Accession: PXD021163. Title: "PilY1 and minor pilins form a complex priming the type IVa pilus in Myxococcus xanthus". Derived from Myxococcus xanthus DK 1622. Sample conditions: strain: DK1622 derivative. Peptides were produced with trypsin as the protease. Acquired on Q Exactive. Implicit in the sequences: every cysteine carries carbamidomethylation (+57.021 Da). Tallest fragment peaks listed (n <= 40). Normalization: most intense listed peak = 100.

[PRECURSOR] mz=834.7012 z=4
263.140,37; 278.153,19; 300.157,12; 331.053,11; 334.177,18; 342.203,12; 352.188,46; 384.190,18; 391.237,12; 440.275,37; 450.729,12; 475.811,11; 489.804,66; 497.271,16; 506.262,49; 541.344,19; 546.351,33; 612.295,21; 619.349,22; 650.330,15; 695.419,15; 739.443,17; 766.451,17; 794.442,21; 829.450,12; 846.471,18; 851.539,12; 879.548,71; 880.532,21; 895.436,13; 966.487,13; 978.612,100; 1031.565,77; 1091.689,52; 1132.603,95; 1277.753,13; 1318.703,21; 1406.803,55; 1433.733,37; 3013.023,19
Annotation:
278.153 → y2
391.237 → y3
506.262 → y4
619.349 → y5
846.471 → y7
1031.565 → y9
1132.603 → y10
1318.703 → y12
1433.733 → y13
541.344 → b5
766.451 → b7
879.548 → b8
440.275 → b8(2+)
978.612 → b9
489.804 → b9(2+)
1091.689 → b10
546.351 → b10(2+)
1277.753 → b12
1406.803 → b13
829.450 → y7-17
794.442 → b15-17(2+)
300.157 → int LAD
342.203 → int IID
384.190 → int PTAN
497.271 → int PTANL
612.295 → int PTANLD
Top hit: ALVTRPQLVLADEPTANLDSVTGQNIIDLMK
Assignment confidence: very strong, 99%
PTMs: none | Molecular formula: C145H247N39O48S | Mass error: -1.5 ppm | Intensity explained: 78% | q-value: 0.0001 | Precursor neutral mass: 3334.776 Da